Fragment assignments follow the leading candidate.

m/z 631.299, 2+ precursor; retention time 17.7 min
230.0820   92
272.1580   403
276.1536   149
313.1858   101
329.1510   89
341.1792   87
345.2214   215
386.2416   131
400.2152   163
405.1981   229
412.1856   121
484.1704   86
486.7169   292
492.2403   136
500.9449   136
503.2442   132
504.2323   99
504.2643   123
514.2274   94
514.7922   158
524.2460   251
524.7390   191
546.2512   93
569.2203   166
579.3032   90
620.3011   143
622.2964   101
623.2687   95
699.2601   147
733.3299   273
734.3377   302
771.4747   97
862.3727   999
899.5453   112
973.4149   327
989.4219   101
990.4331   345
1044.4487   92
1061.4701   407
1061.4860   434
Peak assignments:
276.1536,y2
405.1981,y3
504.2643,y4
733.3299,y6
862.3727,y7
990.4331,y8
1061.4701,y9
272.1580,b3
400.2152,b4
973.4149,y8-NH3
486.7169,y8-H2O²⁺
1044.4487,y9-NH3
622.2964,parent-H2O²⁺
313.1858,internal LAQ
Peptide candidates:
1) SLAQEDNVEEK, 0.99
Elemental formula: C51H84N14O23
Share of listed intensity explained: 51%
Backbone bonds with an ion: 7 of 10
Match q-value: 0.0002
Protein: Acid phosphatase (CCNA_00363, A0A0H3C548)
Location: 72-82
Protein's organism: Caulobacter vibrioides
Order not shown by the fragments: S1-L2, D6-N7, E10-K11

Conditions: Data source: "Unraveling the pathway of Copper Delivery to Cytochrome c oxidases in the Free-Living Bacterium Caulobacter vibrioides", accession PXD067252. The sample derives from Caulobacter vibrioides NA1000. Experimental condition: strain: NA1000; material: whole cells. Digestion enzyme: trypsin. Data acquired on timsTOF Pro.